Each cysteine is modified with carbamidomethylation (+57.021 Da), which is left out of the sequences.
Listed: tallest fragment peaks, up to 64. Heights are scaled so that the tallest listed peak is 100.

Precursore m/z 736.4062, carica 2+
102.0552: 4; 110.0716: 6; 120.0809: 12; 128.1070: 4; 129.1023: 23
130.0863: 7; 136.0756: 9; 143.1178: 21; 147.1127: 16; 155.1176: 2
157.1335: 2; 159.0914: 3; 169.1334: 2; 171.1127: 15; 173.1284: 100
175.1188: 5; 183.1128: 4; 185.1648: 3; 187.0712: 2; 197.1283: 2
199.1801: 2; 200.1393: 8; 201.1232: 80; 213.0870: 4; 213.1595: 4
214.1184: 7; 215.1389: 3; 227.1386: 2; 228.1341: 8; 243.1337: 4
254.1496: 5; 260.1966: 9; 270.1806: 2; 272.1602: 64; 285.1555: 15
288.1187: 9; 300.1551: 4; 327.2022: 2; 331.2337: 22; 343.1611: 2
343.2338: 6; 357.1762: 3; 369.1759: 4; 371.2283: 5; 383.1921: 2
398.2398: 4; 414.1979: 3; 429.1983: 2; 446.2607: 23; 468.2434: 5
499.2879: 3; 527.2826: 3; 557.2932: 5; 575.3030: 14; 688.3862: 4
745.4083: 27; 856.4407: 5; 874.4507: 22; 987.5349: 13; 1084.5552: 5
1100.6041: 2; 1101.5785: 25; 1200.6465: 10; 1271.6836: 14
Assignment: TVAVNLEGIEN[+0.9840]ALK (prob. 0.99)
Explained intensity: 87%
Bonds covered: 12 of 13
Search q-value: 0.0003
From protein: Methyl-coenzyme M reductase I subunit beta (mcrB, O27236)
Protein's organism: Methanothermobacter thermautotrophicus
Measured neutral mass: 1470.798 Da
Order not fixed by the main ion series: T1-V2
Labelled peaks: 147.1127 y1; 260.1966 y2; 331.2337 y3; 446.2607 y4; 575.3030 y5; 688.3862 y6; 745.4083 y7; 874.4507 y8; 987.5349 y9; 1101.5785 y10; 1200.6465 y11; 1271.6836 y12; 201.1232 b2; 272.1602 b3; 371.2283 b4; 129.1023 y1-H2O; 130.0863 y1-NH3; 557.2932 y5-H2O; 856.4407 y8-H2O; 1084.5552 y10-NH3; 183.1128 b2-H2O; 254.1496 b3-H2O; 468.2434 b5-NH3; 173.1284 a2; 343.2338 a4; 143.1178 int VA-CO; 171.1127 int VA; 187.0712 int EG; 200.1393 int NL-CO; 214.1184 int VN; 215.1389 int LE-CO; 228.1341 int NL; 243.1337 int LE; 270.1806 int VAV; 285.1555 int AVN; 300.1551 int LEG; 327.2022 int VNL; 357.1762 int NLE; 398.2398 int AVNL; 414.1979 int NLEG; 429.1983 int EGIE; 102.0552 immonium E

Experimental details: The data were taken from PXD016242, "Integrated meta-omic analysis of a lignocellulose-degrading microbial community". Conditions of this sample: organism: SEM1b microbial consortium (Ruminiclostridium thermocellum, Coprothermobacter proteolyticus, Methanothermobacter thermautotrophicus and others); material: cells from culture; medium: spruce cellulose medium; time: 23 h. For digestion, trypsin was used. Fragmentation: HCD; instrument: Q Exactive.